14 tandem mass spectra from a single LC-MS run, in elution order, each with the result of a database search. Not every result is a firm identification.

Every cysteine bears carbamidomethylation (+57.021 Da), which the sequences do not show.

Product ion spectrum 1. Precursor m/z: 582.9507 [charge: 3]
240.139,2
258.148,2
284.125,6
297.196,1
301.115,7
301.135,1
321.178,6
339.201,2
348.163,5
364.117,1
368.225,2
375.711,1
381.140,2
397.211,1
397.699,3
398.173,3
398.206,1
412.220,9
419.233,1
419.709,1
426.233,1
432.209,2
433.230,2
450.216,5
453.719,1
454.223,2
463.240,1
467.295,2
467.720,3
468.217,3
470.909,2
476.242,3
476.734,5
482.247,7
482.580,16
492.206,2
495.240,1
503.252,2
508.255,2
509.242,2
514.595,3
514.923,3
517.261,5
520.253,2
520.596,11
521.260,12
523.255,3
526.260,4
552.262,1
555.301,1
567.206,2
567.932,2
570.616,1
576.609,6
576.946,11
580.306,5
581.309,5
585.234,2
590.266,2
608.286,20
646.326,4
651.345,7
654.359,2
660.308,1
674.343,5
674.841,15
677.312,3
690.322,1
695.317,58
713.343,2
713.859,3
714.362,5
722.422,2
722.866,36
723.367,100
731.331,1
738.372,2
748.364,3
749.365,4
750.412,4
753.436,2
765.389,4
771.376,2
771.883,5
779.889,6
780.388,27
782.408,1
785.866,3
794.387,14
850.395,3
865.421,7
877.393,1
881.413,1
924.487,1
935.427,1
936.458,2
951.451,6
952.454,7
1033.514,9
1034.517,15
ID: no confident match
Precursor neutral mass: 1745.830 Da
Part of the spectrum fits: GENPGEKPAAVSSAESSK/3 at m/z 582.28, with b3 (301.115); y3 (321.178); y4 (450.216); y5 (521.260); y6 (608.286); y7 (695.317); y8 (794.387); y9 (865.421); y10 (936.458); b10 (951.451); y11 (1033.514)

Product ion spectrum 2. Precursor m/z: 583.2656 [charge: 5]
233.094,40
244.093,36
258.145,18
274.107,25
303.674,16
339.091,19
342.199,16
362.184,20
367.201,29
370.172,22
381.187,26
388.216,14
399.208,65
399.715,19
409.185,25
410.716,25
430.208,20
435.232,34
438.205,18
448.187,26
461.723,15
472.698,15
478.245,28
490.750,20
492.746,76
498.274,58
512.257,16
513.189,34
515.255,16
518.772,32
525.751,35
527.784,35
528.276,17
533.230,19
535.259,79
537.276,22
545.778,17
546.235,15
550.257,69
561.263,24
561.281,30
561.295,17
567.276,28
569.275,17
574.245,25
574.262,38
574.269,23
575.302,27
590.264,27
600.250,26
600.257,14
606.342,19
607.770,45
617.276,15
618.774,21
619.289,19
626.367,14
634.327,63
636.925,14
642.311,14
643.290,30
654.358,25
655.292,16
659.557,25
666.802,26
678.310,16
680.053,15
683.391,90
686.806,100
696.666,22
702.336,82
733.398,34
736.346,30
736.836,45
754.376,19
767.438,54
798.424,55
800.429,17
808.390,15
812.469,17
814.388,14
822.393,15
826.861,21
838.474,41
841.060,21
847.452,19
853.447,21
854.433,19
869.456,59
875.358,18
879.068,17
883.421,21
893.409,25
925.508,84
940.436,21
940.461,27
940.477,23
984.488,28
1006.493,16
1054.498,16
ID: no confident match
Precursor neutral mass: 2911.292 Da

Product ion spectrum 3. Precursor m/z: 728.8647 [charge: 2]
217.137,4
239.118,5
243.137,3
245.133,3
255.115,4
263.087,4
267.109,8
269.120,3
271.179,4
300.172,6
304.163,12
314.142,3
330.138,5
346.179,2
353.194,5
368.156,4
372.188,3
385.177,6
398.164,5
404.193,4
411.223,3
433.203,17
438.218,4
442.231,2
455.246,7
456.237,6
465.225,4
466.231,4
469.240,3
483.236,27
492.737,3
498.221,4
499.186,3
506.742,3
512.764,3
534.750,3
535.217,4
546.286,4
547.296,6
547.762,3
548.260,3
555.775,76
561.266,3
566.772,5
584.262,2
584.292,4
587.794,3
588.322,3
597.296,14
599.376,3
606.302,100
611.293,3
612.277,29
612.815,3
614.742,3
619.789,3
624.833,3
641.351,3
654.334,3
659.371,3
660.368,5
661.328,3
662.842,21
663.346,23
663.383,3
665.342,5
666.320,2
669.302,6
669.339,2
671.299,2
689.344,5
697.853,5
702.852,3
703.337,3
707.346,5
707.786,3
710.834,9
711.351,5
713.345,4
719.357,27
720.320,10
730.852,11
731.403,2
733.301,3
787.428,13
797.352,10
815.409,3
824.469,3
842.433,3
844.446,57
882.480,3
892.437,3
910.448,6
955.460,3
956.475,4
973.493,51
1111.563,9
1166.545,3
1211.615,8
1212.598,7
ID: unidentified
Precursor neutral mass: 1455.715 Da
Part of the spectrum fits: MLTHEGQIIEER/2 at m/z 728.36, with b2 (245.133); y2 (304.163); b3 (346.179); y3 (433.203); b4 (483.236); y4 (546.286); b5 (612.277); y5 (659.371); b6 (669.302); y6 (787.428); b8 (910.448); y8 (973.493)

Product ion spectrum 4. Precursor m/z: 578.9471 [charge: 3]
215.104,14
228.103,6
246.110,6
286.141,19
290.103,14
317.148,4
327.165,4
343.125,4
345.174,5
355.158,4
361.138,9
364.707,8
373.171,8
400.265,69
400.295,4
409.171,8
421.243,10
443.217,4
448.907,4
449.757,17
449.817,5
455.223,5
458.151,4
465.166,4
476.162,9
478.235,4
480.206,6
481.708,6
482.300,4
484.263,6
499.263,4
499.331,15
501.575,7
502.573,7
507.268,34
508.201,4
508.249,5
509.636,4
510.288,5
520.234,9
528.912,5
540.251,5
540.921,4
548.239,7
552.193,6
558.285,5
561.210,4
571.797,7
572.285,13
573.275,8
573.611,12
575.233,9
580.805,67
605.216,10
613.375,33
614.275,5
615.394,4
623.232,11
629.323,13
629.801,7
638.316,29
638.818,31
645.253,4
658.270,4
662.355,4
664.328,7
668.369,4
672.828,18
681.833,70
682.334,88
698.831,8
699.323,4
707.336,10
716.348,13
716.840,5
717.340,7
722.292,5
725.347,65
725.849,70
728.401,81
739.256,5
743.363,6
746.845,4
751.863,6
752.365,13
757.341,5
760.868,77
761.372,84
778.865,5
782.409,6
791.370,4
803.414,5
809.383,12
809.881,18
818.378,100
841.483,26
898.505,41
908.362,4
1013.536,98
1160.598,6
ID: not identified
Precursor neutral mass: 1733.819 Da

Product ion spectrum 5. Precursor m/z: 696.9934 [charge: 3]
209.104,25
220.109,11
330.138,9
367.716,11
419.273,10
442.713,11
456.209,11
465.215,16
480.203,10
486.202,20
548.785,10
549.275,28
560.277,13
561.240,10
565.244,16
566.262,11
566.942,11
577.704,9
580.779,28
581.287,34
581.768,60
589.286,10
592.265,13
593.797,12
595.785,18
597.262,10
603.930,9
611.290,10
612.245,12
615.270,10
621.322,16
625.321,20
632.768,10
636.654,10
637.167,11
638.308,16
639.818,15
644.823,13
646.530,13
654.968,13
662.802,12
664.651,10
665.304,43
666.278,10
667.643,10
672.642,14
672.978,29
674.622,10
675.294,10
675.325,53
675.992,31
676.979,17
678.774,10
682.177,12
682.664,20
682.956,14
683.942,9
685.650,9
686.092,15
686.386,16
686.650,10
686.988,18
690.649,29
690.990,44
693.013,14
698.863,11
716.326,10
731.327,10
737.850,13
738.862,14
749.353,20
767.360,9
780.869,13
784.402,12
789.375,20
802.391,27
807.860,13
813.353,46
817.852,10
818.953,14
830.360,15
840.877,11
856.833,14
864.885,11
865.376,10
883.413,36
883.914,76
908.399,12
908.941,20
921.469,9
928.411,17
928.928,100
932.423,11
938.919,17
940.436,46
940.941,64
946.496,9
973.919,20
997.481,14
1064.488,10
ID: no confident match
Precursor neutral mass: 2087.958 Da

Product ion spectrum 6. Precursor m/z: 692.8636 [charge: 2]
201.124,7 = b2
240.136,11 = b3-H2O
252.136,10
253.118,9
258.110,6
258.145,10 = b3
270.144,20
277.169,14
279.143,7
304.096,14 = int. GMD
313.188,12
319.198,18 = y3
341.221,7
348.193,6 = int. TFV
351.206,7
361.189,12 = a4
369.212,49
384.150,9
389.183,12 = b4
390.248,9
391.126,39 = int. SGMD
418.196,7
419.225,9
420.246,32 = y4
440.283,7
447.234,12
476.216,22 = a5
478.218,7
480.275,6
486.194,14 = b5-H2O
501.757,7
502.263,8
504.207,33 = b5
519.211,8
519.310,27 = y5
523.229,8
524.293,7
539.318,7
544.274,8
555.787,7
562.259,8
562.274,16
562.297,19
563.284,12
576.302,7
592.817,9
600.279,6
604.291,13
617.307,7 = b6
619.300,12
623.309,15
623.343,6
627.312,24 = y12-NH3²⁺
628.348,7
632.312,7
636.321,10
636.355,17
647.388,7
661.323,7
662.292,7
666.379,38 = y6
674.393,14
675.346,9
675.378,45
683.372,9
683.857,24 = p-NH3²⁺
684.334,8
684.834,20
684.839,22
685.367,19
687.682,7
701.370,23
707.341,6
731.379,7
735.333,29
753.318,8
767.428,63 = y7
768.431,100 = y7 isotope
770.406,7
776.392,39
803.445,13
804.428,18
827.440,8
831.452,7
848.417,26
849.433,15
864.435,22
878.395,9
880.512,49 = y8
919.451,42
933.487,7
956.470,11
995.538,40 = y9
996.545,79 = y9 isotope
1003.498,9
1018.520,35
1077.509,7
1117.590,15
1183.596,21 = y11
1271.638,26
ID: ISGMDITFVTTAK isolated at M+1
Estimated confidence: 0.90
Formula: C61H102N14O20S; Backbone bonds with an ion: 9 of 12; Precursor neutral mass: 1383.713 Da (M+1 peak); Order not fixed by the main ion series: I1-S2, T11-K13

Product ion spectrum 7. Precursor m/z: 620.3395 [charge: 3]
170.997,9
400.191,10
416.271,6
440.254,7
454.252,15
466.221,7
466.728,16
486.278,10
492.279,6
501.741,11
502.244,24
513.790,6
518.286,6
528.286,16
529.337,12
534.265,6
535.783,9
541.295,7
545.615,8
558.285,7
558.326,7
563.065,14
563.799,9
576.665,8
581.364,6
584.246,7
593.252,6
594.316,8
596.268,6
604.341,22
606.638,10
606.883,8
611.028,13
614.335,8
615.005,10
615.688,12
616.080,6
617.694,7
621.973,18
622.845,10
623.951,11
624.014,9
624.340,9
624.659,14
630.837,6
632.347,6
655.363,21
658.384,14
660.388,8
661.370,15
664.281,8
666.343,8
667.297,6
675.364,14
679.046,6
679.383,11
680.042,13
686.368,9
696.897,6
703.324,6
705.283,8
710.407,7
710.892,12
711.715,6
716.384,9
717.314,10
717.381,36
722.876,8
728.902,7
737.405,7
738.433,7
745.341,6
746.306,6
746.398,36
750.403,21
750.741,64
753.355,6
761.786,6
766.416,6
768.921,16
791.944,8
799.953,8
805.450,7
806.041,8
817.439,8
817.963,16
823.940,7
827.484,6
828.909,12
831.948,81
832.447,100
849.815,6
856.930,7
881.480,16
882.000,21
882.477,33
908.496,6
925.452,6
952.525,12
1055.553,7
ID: none found
Precursor neutral mass: 1857.997 Da

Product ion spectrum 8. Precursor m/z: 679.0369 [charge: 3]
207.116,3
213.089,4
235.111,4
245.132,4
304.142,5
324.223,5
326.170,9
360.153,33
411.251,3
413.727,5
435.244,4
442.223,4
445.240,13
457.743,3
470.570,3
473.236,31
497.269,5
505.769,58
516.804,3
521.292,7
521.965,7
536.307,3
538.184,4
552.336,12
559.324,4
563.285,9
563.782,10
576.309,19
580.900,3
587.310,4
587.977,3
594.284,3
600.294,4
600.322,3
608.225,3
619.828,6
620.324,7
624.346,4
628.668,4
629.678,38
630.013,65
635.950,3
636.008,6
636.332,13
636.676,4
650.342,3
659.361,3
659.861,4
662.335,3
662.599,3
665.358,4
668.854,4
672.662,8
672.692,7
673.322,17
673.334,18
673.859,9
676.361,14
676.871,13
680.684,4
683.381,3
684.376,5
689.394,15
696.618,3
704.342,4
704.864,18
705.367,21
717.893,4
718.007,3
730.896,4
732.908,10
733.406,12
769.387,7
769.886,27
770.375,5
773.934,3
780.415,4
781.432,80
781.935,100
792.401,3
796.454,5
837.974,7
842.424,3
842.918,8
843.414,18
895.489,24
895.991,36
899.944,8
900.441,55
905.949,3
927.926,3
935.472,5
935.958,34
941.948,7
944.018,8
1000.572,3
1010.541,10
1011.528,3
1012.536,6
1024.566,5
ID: no confident match
Precursor neutral mass: 2034.089 Da
Part of the spectrum fits: FPDLPLIIDPSHITGDRK/3 at m/z 678.70, with b3 (360.153); y5 (576.309); b6 (683.381); y6 (689.394); y9 (1010.541); b9 (1024.566)

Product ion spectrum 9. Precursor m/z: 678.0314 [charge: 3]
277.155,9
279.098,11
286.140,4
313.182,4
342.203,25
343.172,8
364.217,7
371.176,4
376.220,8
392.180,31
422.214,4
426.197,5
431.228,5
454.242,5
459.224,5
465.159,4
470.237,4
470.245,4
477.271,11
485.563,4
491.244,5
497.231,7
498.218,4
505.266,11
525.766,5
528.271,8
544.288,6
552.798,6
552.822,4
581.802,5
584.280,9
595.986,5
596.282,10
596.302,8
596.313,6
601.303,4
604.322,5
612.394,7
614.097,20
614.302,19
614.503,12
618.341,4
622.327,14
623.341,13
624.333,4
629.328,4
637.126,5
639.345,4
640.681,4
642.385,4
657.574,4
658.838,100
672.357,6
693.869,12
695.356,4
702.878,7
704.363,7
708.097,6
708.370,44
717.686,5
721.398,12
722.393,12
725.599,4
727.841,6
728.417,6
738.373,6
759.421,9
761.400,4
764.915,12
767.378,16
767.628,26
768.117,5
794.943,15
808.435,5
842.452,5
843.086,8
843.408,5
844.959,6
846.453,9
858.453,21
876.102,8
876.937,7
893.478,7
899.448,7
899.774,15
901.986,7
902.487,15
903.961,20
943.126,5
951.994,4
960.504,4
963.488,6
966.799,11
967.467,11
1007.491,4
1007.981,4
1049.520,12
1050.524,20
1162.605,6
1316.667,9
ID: unknown
Precursor neutral mass: 2031.072 Da
Part of the spectrum fits: LLDYIVPDFVHVLYNGR/3 at m/z 678.36, with b3 (342.203); b4 (505.266); y5 (622.327); y6 (721.398); y7 (858.453); y11 (1316.667)

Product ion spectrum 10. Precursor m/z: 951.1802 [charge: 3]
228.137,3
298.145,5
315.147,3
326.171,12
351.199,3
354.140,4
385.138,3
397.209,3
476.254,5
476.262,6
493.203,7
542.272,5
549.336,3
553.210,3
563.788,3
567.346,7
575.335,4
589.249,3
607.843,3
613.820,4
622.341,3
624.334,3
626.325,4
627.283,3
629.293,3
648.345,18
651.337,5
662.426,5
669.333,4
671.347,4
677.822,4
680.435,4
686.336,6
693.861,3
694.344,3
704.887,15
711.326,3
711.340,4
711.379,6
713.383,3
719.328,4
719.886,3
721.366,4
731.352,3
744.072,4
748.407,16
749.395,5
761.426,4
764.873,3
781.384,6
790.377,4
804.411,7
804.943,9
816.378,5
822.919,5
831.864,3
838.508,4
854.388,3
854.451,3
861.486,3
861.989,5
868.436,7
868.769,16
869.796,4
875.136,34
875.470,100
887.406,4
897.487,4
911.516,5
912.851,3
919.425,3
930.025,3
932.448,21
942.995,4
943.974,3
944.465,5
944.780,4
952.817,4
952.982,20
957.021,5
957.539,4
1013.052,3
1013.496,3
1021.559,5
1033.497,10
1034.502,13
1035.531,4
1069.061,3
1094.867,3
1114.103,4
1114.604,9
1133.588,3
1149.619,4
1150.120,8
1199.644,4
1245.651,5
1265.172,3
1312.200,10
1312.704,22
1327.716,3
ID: no peptide assigned
Precursor neutral mass: 2850.519 Da
Part of the spectrum fits: TVPVGILGTAEDATLGLIVTGPNVESAMK/3 at m/z 951.85, with b7 (680.435); b9 (838.508); y9 (932.448); y10 (1033.497); y12 (1245.651)

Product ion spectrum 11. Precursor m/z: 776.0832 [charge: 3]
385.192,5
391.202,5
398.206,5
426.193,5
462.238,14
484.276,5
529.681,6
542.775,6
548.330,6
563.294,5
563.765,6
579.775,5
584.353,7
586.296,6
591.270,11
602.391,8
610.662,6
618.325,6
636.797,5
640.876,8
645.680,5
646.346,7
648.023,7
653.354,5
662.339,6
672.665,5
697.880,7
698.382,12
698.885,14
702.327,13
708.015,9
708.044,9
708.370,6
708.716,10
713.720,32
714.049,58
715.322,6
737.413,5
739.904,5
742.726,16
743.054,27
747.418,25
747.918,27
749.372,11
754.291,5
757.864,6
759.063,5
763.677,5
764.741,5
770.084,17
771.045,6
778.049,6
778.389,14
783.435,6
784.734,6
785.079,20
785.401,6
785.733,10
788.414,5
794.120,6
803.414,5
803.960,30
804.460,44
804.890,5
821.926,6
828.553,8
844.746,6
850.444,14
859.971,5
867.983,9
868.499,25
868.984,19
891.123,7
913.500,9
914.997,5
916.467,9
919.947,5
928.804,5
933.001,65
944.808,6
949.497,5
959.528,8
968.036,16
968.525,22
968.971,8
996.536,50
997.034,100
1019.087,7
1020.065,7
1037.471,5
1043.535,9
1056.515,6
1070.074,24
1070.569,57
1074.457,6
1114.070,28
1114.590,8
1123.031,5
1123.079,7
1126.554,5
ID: none found
Precursor neutral mass: 2325.228 Da

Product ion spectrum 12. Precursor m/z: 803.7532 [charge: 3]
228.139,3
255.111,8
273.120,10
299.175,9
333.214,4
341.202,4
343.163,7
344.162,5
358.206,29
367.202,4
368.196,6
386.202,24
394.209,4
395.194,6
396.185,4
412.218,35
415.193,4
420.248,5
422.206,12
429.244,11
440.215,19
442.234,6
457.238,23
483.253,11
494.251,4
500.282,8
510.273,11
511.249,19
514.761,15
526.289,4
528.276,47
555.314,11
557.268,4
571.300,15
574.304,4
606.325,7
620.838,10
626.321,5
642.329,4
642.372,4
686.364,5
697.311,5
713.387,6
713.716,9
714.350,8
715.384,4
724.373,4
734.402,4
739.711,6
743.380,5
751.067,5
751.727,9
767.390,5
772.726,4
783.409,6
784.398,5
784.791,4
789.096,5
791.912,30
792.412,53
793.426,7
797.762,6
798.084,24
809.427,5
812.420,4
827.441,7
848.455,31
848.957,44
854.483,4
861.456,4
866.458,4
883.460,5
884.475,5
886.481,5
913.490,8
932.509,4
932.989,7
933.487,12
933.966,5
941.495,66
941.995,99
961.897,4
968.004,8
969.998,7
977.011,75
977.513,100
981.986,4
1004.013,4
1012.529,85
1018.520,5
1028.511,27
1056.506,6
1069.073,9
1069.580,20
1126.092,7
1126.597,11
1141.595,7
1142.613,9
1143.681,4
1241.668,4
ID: unknown
Precursor neutral mass: 2408.238 Da

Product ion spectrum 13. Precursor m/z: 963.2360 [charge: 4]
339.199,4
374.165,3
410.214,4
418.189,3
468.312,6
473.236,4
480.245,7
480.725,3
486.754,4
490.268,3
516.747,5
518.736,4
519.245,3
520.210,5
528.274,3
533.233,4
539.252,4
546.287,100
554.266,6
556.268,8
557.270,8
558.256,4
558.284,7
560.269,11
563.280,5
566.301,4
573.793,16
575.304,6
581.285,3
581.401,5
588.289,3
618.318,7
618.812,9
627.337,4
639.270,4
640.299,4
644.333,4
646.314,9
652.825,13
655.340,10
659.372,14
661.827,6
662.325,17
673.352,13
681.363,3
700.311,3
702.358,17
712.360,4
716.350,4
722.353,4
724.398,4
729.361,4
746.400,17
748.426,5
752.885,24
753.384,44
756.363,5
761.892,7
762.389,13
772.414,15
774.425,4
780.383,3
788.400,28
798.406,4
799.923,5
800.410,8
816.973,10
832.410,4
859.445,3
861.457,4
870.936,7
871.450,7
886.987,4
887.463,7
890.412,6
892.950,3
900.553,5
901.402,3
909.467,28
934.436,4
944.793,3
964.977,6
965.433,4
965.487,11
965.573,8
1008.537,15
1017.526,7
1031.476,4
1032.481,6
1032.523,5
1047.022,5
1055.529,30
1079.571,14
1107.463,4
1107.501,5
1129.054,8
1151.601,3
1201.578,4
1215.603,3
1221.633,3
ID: not identified
Precursor neutral mass: 3848.915 Da

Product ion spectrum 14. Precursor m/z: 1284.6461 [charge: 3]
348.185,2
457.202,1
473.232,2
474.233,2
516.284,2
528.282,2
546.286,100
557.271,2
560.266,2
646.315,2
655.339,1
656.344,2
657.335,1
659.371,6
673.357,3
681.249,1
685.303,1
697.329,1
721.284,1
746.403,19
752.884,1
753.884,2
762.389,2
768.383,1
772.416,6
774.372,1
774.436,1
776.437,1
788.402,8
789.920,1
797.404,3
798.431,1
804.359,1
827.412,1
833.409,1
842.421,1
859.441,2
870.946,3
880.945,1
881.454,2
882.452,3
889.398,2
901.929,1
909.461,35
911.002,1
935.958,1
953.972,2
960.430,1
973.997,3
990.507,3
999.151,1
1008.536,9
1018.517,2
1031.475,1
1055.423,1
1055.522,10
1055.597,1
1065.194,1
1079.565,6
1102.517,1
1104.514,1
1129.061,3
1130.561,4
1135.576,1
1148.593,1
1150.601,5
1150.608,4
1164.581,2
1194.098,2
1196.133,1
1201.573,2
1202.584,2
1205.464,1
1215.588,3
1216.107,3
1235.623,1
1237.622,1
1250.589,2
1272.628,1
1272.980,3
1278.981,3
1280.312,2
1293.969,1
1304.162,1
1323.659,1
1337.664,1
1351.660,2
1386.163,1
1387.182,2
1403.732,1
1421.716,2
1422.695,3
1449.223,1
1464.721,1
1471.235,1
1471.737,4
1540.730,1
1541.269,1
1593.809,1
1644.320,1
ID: none found
Precursor neutral mass: 3850.916 Da

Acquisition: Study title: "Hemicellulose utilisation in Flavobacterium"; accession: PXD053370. Organism: Flavobacterium sp. F52. Cultures harvested at mid-late growth, lysed by boiling in LDS buffer, single SDS-PAGE gel band excised, reduced/alkylated, trypsin digested; nanoLC-ESI-MS/MS on Orbitrap Fusion, 60 min gradient, 25 cm column; MaxQuant LFQ. Experimental condition: strain: DSM2064 (UW101); material: whole cells; medium: minimal A medium with glucose. The digesting enzyme was trypsin. MS/MS acquired on Orbitrap Fusion.